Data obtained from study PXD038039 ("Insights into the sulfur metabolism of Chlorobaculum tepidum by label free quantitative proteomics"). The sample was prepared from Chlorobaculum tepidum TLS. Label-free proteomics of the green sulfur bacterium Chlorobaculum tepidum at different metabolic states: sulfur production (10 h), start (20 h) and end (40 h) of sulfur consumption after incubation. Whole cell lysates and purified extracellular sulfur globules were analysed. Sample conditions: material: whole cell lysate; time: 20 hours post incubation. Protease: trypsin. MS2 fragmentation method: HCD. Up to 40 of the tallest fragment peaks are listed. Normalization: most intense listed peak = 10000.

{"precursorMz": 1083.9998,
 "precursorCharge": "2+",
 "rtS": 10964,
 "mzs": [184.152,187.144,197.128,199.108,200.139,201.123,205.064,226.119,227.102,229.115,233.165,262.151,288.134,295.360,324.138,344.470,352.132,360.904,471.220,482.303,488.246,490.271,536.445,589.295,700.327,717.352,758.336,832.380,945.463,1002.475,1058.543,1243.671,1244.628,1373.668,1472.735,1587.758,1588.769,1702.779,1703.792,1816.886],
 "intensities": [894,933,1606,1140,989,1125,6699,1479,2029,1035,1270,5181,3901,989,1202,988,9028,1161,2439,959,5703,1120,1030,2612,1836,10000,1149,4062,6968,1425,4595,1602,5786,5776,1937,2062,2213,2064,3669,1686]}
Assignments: y2 +SR 262.151 | y4 +PE 488.246 | y5 +T 589.295 | y6 +Q 717.352 | y7 +D 832.380 | y8 +L 945.463 | y9 +I 1058.543 | y10 +W 1244.628 | y11 +E 1373.668 | y12 +V 1472.735 | y13 +D 1587.758 | y14 +D 1702.779 | b2 +M(+15.99)G 205.064 | b3 +F 352.132 | y4-17 471.220 | y6-17 700.327 | b3-64 288.134 | a3 324.138 | int TP 199.108 | int PE 227.102 | y13 iso1 1588.769 | y14 iso1 1703.792
Best candidate: M(+15.99)GFIDDVEWILDQTPESR
Confidence in the match: secure
Molecular formula: C95H143N23O33S | Calculated mass: 2165.9939 Da | Precursor mass error: -4.1 ppm | Bonds covered: 14 of 17 | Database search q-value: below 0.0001 | Protein: ATP-dependent RNA helicase DeaD (deaD-1, Q8KET5) | Precursor neutral mass: 2165.985 Da